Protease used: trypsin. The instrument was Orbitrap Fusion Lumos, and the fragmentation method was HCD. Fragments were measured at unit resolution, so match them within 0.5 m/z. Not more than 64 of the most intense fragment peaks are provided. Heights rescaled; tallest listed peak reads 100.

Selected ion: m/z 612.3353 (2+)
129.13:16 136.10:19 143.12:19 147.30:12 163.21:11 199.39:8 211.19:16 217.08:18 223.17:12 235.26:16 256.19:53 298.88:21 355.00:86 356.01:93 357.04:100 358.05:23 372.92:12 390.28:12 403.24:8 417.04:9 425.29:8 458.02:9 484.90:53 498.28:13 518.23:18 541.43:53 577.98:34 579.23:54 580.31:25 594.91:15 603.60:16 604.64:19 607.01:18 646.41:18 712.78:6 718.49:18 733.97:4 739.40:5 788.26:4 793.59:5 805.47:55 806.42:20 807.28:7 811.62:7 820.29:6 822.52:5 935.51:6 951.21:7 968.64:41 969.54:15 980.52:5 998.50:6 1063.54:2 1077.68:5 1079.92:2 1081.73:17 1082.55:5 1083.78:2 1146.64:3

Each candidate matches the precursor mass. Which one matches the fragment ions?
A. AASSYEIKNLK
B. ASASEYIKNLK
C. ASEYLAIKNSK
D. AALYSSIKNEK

Select D (AALYSSIKNEK).

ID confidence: 99%
Fragment annotation: 147.30 y1, 390.28 y3, 518.23 y4, 718.49 y6, 805.47 y7, 403.24 y7²⁺, 968.64 y8, 484.90 y8²⁺, 1081.73 y9, 541.43 y9²⁺, 143.12 b2, 256.19 b3, 1077.68 b10, 129.13 y1-H2O, 1063.54 y9-H2O, 603.60 precursor-H2O²⁺, 136.10 imm(Y), 806.42 y7 13C, 969.54 y8 13C, 1082.55 y9 13C